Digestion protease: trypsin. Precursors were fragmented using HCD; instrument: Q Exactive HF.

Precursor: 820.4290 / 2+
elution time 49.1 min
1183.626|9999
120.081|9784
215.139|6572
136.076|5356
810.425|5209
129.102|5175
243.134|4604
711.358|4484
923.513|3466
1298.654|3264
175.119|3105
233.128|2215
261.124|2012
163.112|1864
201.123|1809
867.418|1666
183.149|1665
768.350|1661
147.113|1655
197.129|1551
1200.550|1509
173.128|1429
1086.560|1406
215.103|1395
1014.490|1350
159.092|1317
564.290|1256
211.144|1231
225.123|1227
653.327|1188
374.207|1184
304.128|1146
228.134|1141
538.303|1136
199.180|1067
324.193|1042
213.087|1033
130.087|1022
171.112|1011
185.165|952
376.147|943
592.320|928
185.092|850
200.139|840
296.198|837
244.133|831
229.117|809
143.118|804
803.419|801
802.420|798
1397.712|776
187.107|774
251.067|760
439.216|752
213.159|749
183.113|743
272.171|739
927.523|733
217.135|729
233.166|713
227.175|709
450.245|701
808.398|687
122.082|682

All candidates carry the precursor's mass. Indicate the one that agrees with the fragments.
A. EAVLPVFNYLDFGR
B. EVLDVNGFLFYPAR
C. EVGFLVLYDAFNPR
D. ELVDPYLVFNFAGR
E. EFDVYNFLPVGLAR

Answer: D, ELVDPYLVFNFAGR. Matches (b and y ions) = 1 for A, 5 for B, 3 for C, 11 for D and 1 for E.

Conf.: secure
Fragment ions: y10 = 1183.626, imm. F = 120.081, a2 = 215.139, imm. Y = 136.076, y7 = 810.425, b2 = 243.134, y6 = 711.358, y8 = 923.513, y11 = 1298.654, y1 = 175.119, internal PY-CO = 233.128, internal PY = 261.124, internal VD = 215.103, y5 = 564.290, b2-H2O = 225.123, internal PYL = 374.207, b3-H2O = 324.193, internal DP = 213.087, internal LV-CO = 185.165, internal DPY = 376.147, y10^2 = 592.320, internal DP-CO = 185.092, y12 = 1397.712, internal VD-CO = 187.107, b4-H2O = 439.216, internal LV = 213.159, y4 = 450.245